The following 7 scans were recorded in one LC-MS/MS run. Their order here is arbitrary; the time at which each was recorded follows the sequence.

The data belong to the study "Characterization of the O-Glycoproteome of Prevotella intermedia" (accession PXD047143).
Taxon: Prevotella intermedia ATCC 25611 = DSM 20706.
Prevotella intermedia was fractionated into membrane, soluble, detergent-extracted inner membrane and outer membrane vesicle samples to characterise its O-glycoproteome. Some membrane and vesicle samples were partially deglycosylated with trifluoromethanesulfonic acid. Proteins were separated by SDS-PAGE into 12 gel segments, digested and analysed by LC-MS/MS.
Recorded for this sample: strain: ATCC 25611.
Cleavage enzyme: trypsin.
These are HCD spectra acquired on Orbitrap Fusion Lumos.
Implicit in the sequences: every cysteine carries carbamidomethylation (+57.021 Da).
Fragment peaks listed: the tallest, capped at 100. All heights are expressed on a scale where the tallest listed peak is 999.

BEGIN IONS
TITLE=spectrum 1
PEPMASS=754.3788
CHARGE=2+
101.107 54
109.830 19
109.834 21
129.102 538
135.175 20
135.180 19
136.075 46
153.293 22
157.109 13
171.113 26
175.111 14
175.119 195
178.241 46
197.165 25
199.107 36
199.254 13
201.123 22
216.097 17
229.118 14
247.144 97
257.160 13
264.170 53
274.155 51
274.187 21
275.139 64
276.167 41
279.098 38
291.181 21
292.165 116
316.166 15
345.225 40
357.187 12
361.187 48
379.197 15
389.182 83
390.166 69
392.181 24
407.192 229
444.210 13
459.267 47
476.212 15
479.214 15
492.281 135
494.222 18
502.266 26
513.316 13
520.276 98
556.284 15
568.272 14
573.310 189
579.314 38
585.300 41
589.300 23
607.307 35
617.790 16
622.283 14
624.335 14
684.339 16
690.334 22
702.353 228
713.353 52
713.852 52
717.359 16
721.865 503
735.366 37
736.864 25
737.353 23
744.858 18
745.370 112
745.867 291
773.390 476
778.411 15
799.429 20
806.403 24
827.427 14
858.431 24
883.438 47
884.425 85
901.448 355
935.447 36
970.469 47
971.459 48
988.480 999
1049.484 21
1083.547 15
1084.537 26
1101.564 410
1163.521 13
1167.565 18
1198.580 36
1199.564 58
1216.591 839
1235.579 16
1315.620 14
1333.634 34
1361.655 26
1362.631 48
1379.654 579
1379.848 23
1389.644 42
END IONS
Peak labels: a1 at 101.107, imm(Y) at 136.075, y1-H2O at 157.109, int(AV) at 171.113, y1 at 175.119, int(LS) at 201.123, int(SQ) at 216.097, int(DL) at 229.118, y2-NH3 at 257.160, a2 at 264.170, b2-H2O at 274.155, y2 at 274.187, b2-NH3 at 275.139, int(YD) at 279.098, b2 at 292.165, y3 at 345.225, a3 at 379.197, b3-H2O at 389.182, b3-NH3 at 390.166, int(YDL) at 392.181, b3 at 407.192, int(DLSQ) at 444.210, y4 at 459.267, int(YDLS) at 479.214, a4 at 492.281, b4-H2O at 502.266, b4 at 520.276, y5-NH3 at 556.284, y5 at 573.310, a5 at 579.314, b5-H2O at 589.300, b5 at 607.307, b11²⁺ at 617.790, y6-H2O at 684.339, y12²⁺ at 690.334, y6 at 702.353, b6-H2O at 717.359, b6 at 735.366, prec-H2O²⁺ at 745.370, prec-NH3²⁺ at 745.867, y7 at 773.390, a7 at 778.411, b7 at 806.403, y8-H2O at 883.438, y8-NH3 at 884.425, y8 at 901.448, b8 at 935.447, y9-H2O at 970.469, y9-NH3 at 971.459, y9 at 988.480, b9 at 1049.484, y10-H2O at 1083.547, y10-NH3 at 1084.537, y10 at 1101.564, y11-H2O at 1198.580, y11-NH3 at 1199.564, y11 at 1216.591, b12-H2O at 1315.620, b12 at 1333.634, y12-H2O at 1361.655, y12-NH3 at 1362.631, y12 at 1379.654
Putative peptide: KYDLSQAENNAVR
ID confidence: 99%
Next best: -
RT (min): 25.6

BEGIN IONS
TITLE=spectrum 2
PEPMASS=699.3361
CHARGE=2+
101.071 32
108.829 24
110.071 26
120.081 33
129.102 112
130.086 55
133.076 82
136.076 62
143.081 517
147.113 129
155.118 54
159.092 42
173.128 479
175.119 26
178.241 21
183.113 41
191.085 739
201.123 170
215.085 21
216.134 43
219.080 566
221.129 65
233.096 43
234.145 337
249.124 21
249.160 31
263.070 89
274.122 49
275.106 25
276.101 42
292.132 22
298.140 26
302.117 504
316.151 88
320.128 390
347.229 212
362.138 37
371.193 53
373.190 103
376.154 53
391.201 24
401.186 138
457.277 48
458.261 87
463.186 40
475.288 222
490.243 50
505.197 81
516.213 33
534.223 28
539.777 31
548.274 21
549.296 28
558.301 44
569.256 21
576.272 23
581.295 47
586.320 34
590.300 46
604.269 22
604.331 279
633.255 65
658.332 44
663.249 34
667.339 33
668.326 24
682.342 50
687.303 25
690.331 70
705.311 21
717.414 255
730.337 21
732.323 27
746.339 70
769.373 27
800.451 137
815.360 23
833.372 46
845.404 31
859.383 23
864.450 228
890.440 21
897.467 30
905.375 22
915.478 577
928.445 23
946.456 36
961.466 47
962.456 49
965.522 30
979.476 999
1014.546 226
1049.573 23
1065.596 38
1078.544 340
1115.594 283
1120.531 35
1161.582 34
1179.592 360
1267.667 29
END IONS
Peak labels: imm(Q) at 101.071, y1-H2O at 129.102, y1-NH3 at 130.086, y1 at 147.113, int(TV-CO) at 173.128, int(TV-H2O) at 183.113, a2 at 191.085, int(TV) at 201.123, int(MT-H2O) at 215.085, y2-H2O at 216.134, b2 at 219.080, int(MT) at 233.096, y2 at 234.145, int(DM[+15.9949]) at 263.070, a3 at 292.132, int(TVD-H2O) at 298.140, b3-H2O at 302.117, int(TVD) at 316.151, b3 at 320.128, y3 at 347.229, int(VDM[+15.9949]) at 362.138, int(LEQ) at 371.193, int(DM[+15.9949]L) at 376.154, b4-H2O at 401.186, y4-H2O at 457.277, y4-NH3 at 458.261, int(TVDM[+15.9949]) at 463.186, y4 at 475.288, y8²⁺ at 490.243, int(DM[+15.9949]LE) at 505.197, b5-H2O at 516.213, b5 at 534.223, y9²⁺ at 539.777, y10-CH4SO²⁺ at 558.301, y10-H2O²⁺ at 581.295, y5-H2O at 586.320, y10²⁺ at 590.300, y5 at 604.331, b6-H2O at 663.249, prec-CH4SO²⁺ at 667.339, prec-H2O²⁺ at 690.331, y6 at 717.414, y7-CH4SO at 800.451, b8-CH4SO at 859.383, y7 at 864.450, b8-H2O at 905.375, y8-CH4SO at 915.478, y8-H2O at 961.466, y8-NH3 at 962.456, y8 at 979.476, y9-CH4SO at 1014.546, y9 at 1078.544, y10-CH4SO at 1115.594, y10-H2O at 1161.582, y10 at 1179.592
Putative peptide: SMTVDM[+15.9949]LEQLSK
ID confidence: 99%
Next best: -
RT (min): 38.0

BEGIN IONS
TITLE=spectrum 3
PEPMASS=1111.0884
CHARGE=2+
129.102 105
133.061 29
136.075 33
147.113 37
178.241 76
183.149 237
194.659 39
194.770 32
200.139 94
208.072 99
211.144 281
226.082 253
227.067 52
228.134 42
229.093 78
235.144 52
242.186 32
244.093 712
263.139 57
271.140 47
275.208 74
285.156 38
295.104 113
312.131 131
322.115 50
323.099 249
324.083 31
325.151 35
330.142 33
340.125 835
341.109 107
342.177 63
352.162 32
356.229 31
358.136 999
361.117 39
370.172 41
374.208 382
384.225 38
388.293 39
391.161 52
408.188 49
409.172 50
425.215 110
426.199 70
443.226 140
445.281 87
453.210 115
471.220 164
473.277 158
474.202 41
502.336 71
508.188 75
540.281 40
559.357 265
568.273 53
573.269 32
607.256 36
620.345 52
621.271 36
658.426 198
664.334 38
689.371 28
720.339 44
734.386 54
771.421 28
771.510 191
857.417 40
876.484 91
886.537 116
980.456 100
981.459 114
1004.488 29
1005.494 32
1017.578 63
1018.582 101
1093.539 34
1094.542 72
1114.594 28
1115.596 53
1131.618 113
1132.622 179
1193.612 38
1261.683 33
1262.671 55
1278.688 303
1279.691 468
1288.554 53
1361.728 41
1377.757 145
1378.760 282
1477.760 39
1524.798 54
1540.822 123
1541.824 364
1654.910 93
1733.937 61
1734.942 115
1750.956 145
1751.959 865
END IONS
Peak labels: y1-H2O at 129.102, imm(Y) at 136.075, y1 at 147.113, int(LP-CO) at 183.149, int(NL-CO) at 200.139, int(LP) at 211.144, b2-H2O at 226.082, b2-NH3 at 227.067, int(NL) at 228.134, int(NN) at 229.093, int(YV-CO) at 235.144, int(LK) at 242.186, b2 at 244.093, int(YV) at 263.139, int(VGN) at 271.140, y2 at 275.208, int(GNL) at 285.156, a3 at 330.142, b3-H2O at 340.125, b3-NH3 at 341.109, int(NNL) at 342.177, int(NLK) at 356.229, b3 at 358.136, int(NMD) at 361.117, int(PIY) at 374.208, int(IVGN) at 384.225, y3 at 388.293, a4 at 443.226, b4-H2O at 453.210, b4 at 471.220, int(PIYV) at 473.277, int(NMDI) at 474.202, y4 at 502.336, int(FNMD) at 508.188, a5 at 540.281, y5 at 559.357, b5 at 568.273, int(PIYVF) at 620.345, y6 at 658.426, b6-NH3 at 664.334, int(PIYVFN) at 734.386, y7 at 771.510, y8 at 886.537, y9 at 1017.578, y10-NH3 at 1114.594, y10 at 1131.618, y11 at 1278.688, y11 M+1 at 1279.691, y12 at 1377.757, y13 at 1540.822, y15-NH3 at 1733.937, y15-NH3 M+1 at 1734.942, y15 at 1750.956
Putative peptide: ENNLPIYVFNMDIVGNLKK
ID confidence: 99%
Next best: -
RT (min): 51.3

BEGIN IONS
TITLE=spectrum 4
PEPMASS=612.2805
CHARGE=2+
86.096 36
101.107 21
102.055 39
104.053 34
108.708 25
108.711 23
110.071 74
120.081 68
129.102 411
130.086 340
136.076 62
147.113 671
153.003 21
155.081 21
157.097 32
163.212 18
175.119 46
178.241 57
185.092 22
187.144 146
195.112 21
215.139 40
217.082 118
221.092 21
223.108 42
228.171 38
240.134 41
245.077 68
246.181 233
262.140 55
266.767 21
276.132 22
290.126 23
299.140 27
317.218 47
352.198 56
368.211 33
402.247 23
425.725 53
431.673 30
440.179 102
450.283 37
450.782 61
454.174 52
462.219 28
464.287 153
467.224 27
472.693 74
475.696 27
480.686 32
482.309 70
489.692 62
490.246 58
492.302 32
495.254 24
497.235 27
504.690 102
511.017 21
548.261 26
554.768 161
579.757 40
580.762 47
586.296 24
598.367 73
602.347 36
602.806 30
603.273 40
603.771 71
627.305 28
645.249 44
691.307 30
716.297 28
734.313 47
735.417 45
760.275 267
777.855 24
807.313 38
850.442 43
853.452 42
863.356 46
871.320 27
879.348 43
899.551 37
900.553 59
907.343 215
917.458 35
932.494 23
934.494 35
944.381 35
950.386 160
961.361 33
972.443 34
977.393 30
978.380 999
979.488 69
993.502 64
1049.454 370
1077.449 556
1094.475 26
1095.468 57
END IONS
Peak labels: imm(K) at 101.107, imm(E) at 102.055, imm(F) at 120.081, y1-H2O at 129.102, y1-NH3 at 130.086, y1 at 147.113, a2 at 217.082, y2-H2O at 228.171, b2 at 245.077, y2 at 246.181, y3 at 317.218, y6²⁺ at 368.211, y7²⁺ at 425.725, b7²⁺ at 454.174, y4 at 464.287, b8-H2O²⁺ at 480.686, b8²⁺ at 489.692, y8²⁺ at 490.246, y9²⁺ at 554.768, prec-H2O²⁺ at 603.273, prec-NH3²⁺ at 603.771, b5 at 645.249, y6 at 735.417, b6 at 760.275, y7 at 850.442, a7 at 879.348, b7 at 907.343, a8 at 950.386, b8-NH3 at 961.361, b8 at 978.380, y8 at 979.488, a9 at 1049.454, b9 at 1077.449
Putative peptide: DEEDRDFAVK
ID confidence: 99%
Next best: -
RT (min): 23.5

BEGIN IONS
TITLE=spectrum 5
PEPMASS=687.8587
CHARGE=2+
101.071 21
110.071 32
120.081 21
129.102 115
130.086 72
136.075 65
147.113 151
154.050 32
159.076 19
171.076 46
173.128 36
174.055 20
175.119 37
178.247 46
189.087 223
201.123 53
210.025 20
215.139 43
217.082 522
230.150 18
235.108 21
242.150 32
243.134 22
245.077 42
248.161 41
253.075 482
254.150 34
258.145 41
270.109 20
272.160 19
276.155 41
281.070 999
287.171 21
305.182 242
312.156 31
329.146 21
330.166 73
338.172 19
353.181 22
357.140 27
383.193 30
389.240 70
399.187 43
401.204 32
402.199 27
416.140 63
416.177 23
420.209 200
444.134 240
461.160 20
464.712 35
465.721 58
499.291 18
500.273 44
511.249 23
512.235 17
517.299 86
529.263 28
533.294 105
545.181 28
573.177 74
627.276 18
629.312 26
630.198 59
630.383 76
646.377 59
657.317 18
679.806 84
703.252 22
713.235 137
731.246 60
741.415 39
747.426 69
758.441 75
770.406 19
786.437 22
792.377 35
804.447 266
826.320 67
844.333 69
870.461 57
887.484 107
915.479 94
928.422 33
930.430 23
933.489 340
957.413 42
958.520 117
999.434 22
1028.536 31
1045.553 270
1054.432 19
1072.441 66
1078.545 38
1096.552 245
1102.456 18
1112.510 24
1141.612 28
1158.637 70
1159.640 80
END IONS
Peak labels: imm(Q) at 101.071, y1-H2O at 129.102, y1-NH3 at 130.086, y1 at 147.113, a2 at 189.087, b2 at 217.082, int(LSA-H2O) at 254.150, y2-H2O at 258.145, int(LSA) at 272.160, y2 at 276.155, b3-H2O at 312.156, int(AEQ) at 329.146, b3 at 330.166, y3 at 389.240, b4-H2O at 399.187, int(ELSA) at 401.204, int(SAEQ) at 416.177, y4-H2O at 499.291, y4-NH3 at 500.273, y4 at 517.299, y5 at 630.383, y6-NH3 at 741.415, y6 at 758.441, y7-NH3 at 870.461, y7 at 887.484, y8 at 958.520, y9-NH3 at 1028.536, y9 at 1045.553, y10-NH3 at 1141.612, y10 at 1158.637, y10 M+1 at 1159.640
Putative peptide: SELSAEQLQLEK
ID confidence: 99%
Next best: -
RT (min): 33.1

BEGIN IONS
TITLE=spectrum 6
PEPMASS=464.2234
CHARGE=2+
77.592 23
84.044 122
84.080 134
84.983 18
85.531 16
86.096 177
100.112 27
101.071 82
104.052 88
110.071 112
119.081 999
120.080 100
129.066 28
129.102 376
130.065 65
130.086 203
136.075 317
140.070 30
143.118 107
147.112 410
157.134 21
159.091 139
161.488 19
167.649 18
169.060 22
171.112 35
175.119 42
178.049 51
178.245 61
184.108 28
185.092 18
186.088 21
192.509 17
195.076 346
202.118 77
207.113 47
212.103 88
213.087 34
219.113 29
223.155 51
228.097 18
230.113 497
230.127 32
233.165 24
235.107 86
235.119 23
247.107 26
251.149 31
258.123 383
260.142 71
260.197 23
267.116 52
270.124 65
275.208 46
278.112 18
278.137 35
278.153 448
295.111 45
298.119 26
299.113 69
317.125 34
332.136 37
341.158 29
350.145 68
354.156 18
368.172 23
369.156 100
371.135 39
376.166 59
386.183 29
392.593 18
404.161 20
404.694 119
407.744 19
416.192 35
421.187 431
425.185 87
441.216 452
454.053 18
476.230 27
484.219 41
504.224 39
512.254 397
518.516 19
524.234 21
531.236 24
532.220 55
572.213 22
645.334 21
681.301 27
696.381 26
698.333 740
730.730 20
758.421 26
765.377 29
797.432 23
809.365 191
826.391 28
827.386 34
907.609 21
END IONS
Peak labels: imm(Q-NH3) at 84.044, imm(K-NH3) at 84.080, imm(Q) at 101.071, imm(M) at 104.052, y1-H2O at 129.102, y1-NH3 at 130.086, imm(Y) at 136.075, y1 at 147.112, imm(W) at 159.091, a2 at 202.118, int(AY-CO) at 207.113, b2-H2O at 212.103, b2-NH3 at 213.087, b2 at 230.113, int(WA-CO) at 230.127, int(AY) at 235.107, int(WA) at 258.123, y2-H2O at 260.142, int(YM-CO) at 267.116, y2 at 278.153, int(YM) at 295.111, y5-NH3²⁺ at 341.158, int(QWA) at 386.183, b3 at 416.192, int(WAY) at 421.187, y3 at 441.216, y4 at 512.254, y5-NH3 at 681.301, y5 at 698.333, y6-NH3 at 809.365, y6 at 826.391
Putative peptide: TQWAYMK
ID confidence: 99%
Next best: -
RT (min): 28.3

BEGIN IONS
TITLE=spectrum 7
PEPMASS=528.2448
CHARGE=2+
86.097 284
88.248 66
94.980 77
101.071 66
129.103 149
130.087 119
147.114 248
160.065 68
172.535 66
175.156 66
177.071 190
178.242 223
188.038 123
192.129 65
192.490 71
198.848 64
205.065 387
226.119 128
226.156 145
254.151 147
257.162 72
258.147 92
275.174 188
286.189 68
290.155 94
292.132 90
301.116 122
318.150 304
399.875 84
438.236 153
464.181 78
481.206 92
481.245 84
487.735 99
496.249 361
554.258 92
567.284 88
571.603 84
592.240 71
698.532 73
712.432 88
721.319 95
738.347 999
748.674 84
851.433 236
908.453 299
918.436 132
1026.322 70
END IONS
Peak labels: imm(L/I) at 86.097, imm(Q) at 101.071, y1-H2O at 129.103, y1-NH3 at 130.087, y1 at 147.114, a2 at 177.071, b2 at 205.065, b3-CH4SO at 254.151, y2-H2O at 257.162, y2-NH3 at 258.147, y2 at 275.174, a3 at 290.155, int(YQ) at 292.132, int(GNE) at 301.116, b3 at 318.150, y3 at 438.236, int(GNEY) at 464.181, prec-CH4SO²⁺ at 496.249, b6-CH4SO at 554.258, y4 at 567.284, y6-NH3 at 721.319, y6 at 738.347, y7 at 851.433, y8 at 908.453
Putative peptide: M[+15.9949]GIGNEYQK
ID confidence: 99%
Next best: -
RT (min): 20.9